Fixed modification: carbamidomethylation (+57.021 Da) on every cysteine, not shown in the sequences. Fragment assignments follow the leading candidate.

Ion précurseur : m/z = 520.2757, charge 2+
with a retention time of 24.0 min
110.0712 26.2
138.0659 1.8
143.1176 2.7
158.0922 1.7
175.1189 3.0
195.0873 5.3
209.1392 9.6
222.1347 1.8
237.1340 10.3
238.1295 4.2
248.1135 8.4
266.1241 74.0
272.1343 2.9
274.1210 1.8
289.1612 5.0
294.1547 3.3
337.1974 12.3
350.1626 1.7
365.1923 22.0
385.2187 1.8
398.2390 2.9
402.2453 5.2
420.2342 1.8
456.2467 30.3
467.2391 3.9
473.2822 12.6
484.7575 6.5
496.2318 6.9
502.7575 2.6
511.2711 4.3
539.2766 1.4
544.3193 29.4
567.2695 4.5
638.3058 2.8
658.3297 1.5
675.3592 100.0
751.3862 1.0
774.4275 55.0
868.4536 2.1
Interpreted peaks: 175.1189 -> y1 +R, 289.1612 -> y3 +GG, 402.2453 -> y4 +L, 473.2822 -> y5 +A, 544.3193 -> y6 +A, 675.3592 -> y7 +M, 774.4275 -> y8 +V, 456.2467 -> y9++ +H, 484.7575 -> y10++ +G, 266.1241 -> b3 +AGH, 365.1923 -> b4 +V, 496.2318 -> b5 +M, 567.2695 -> b6 +A, 638.3058 -> b7 +A, 751.3862 -> b8 +L, 158.0922 -> y1-NH3, 272.1343 -> y3-NH3, 385.2187 -> y4-NH3, 658.3297 -> y7-NH3, 248.1135 -> b3-H2O, 238.1295 -> a3, 337.1974 -> a4, 539.2766 -> a6, 511.2711 -> p-H2O++, 195.0873 -> internal GH, 209.1392 -> internal HV-CO, 237.1340 -> internal HV, 274.1210 -> internal MAA, 294.1547 -> internal GHV, 110.0712 -> H immonium
Hits:
1) AGHVMAALGGR, 99%
Elemental formula: C43H74N16O12S; Theoretical neutral mass: 1038.5393 Da; Precursor error: -2.3 ppm; Matched intensity: 95%

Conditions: Recorded for this sample: run type: standard. The fragments were produced by HCD. The sample consists of synthetic peptides.